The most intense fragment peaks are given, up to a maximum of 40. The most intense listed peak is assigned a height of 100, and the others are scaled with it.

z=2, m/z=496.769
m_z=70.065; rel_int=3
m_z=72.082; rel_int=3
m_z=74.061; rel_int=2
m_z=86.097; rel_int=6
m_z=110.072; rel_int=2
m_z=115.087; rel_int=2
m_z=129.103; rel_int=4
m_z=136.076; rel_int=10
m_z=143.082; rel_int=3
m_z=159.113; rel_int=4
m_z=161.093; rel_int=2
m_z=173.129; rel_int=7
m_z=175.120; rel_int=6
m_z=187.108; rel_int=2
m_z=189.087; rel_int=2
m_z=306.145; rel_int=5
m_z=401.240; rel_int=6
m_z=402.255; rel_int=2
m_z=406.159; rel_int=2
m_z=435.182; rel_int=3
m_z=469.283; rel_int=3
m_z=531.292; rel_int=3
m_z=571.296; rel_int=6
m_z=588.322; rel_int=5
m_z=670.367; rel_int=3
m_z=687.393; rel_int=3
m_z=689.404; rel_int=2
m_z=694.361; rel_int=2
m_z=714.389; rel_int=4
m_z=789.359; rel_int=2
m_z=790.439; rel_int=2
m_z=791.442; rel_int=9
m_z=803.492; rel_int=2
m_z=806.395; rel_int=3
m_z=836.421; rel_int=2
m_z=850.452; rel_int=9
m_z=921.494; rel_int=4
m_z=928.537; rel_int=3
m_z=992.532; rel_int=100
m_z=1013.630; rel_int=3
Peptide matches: {"AAYVGEARR": "secure, 99%"}
Theoretical neutral mass: 991.5199 Da
Cleavages seen: 7 of 8
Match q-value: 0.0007
Species: Homo sapiens
Measured neutral mass: 991.523 Da
Interpreted peaks:
ion	m/z
y1	175.12
y3	402.26
y4	531.29
y5	588.32
y6	687.39
y7	850.45
y8	921.49
b2	143.08
b3	306.15
y5-NH3	571.30
y6-NH3	670.37
a2	115.09
prec	992.53
imm V	72.08
imm Y	136.08

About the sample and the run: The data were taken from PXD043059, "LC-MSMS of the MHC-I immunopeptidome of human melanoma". This sample is of Homo sapiens origin. Prep note: protease digestion skipped. Mass spectrometer used: orbitrap.